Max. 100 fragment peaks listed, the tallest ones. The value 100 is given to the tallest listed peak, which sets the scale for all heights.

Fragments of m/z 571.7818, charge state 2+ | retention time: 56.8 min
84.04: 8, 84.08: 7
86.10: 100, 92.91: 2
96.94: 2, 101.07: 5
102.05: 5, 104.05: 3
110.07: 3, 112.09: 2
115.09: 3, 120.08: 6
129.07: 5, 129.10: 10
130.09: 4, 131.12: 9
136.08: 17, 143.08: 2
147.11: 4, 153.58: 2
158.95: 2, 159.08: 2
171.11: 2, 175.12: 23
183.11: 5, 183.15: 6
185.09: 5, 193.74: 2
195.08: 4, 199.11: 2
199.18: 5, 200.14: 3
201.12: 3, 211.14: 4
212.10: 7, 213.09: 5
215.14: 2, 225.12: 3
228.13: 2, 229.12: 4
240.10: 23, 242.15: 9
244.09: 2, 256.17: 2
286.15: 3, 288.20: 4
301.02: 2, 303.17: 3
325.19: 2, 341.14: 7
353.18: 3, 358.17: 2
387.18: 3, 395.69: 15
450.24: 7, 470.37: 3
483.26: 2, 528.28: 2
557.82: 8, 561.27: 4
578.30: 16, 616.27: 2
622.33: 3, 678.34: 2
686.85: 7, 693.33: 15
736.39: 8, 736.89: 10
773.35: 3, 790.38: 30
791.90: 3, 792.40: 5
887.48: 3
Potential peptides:
1. (pyro)-QQLPDQFQR	0.99
Chemical formula: C50H75N15O16 | Backbone bonds with an ion: 6 of 8 | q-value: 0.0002 | Species: Nitrospira moscoviensis
Fragment assignments: 84.04 = a1, 86.10 = immonium L/I, 101.07 = immonium Q, 112.09 = immonium R-NH3, 120.08 = immonium F, 175.12 = y1, 183.15 = int(LP-CO), 185.09 = int(PD-CO), 211.14 = int(LP), 212.10 = a2, 213.09 = int(PD), 240.10 = b2, 242.15 = int(QL), 244.09 = int(DQ), 286.15 = y2-NH3, 303.17 = y2, 325.19 = a3, 341.14 = int(PDQ), 353.18 = b3, 387.18 = y6-NH3(2+), 395.69 = y6(2+), 561.27 = y4-NH3, 578.30 = y4, 616.27 = int(PDQFQ), 693.33 = b6, 773.35 = y6-NH3, 790.38 = y6

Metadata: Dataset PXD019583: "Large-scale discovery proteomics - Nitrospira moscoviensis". Sample origin: Nitrospira moscoviensis. The sample: run type: fraction series; strain: M-1; genome: NZ_CP011801.1; material: cells; medium: NOB mineral salts medium with nitrite; setting: membrane bioreactor, steady state; extract: soluble protein fraction, high pH reversed-phase fractionated; fraction: high pH fraction 3. Digestion: trypsin. Spectra were acquired on Q Exactive.